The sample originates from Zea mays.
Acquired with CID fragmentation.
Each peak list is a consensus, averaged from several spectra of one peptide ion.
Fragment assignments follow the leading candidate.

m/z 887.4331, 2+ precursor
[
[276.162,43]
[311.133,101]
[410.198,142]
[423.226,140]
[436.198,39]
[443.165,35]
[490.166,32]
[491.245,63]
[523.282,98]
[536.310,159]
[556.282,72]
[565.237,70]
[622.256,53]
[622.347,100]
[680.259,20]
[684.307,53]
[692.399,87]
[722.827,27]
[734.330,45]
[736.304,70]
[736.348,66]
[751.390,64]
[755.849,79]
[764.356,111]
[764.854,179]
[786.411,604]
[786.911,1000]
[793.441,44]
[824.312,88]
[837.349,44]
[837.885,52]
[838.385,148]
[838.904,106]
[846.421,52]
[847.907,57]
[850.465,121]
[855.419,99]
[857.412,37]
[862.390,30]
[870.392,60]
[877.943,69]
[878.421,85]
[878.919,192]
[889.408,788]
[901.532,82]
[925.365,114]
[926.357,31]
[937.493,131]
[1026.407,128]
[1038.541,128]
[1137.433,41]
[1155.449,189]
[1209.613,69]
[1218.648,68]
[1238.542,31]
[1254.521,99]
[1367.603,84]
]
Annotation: 276.162 (y2+), 423.226 (y3+), 536.310 (y4+), 692.399 (y6+), 793.441 (y7+), 850.465 (y8+), 937.493 (y9+), 1038.541 (y10+), 1209.613 (y12+), 764.356 (y15++), 837.885 (y16++), 565.237 (b5+), 622.256 (b6+), 736.304 (b7+), 837.349 (b8+), 1238.542 (b13+), 755.849 (y15-NH3++), 855.419 (precursor-CH4SO++), 878.421 (precursor-H2O++), 878.919 (precursor-NH3++), 764.854 (y15++ M+1)
First choice: VFGNM(ox)GNTSGTGVLFTR
Estimated confidence: secure
Calculated monoisotopic mass: 1772.8516 Da | Residues the ladder does not order: G3-M5, G12-V13, T16-R17